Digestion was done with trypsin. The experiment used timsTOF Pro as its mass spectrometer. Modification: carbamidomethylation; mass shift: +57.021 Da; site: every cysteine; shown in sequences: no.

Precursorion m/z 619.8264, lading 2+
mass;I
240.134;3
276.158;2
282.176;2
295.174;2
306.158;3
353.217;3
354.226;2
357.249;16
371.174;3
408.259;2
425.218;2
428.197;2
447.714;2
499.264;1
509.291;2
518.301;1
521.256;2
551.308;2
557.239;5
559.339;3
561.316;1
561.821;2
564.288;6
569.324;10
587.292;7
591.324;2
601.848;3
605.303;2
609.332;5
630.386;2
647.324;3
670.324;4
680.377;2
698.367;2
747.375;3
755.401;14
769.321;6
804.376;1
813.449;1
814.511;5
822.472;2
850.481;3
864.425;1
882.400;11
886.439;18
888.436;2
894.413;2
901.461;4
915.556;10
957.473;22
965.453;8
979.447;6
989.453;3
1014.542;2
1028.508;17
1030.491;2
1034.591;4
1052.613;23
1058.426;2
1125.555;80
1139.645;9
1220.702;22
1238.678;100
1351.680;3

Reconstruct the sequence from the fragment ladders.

With m/z 619.8264 and charge 2+, the precursor has a neutral mass of 1237.638 Da.

Starting from water plus a proton (19.018), the y series reads from the C-terminus:
y ion 357.249: +338.231 = an unread stretch
y ion 569.324: +212.075 = tentatively D + P, order unknown
y ion 698.367: +129.043 = E
y ion 755.401: +57.034 = G
y ion 886.439: +131.038 = M
y ion 957.473: +71.034 = A
y ion 1028.508: +71.035 = A
y ion 1125.555: +97.047 = P
From the last y ion to the intact peptide (MH+): 113.09 = L/I

b-ion series, N-terminus onward, starting at 1.007 (a proton):
b ion 282.176: +281.169 = an unread stretch
b ion 353.217: +71.041 = A
b ion 670.324: +317.107 = tentatively M + W, order unknown
b ion 882.400: +212.076 = tentatively D + P, order unknown
b ion 979.447: +97.047 = P
Remainder from the last b ion to MH+ minus water: 241.19 = tentatively K + L/I, order unknown

From these steps alone: LPAAMGE[gap 212.076]P[gap 241.19]. Mass does not tell L from I, so L stands for either.

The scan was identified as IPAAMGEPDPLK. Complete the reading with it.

Gap 212.076 -> PD (212.080)
Gap 241.19 -> LK (241.179)
Total: 1237.638 Da calculated, 1237.638 Da from the precursor.

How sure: 99%
Ions assigned: y3 = 357.249, y5 = 569.324, y6 = 698.367, y7 = 755.401, y8 = 886.439, y9 = 957.473, y10 = 1028.508, y11 = 1125.555, b3 = 282.176, b4 = 353.217, b7 = 670.324, b9 = 882.400, b10 = 979.447, y5-18 = 551.308, int(PAA) = 240.134, int(PAAM) = 371.174, int(PAAMG) = 428.197, int(PAAMGE) = 557.239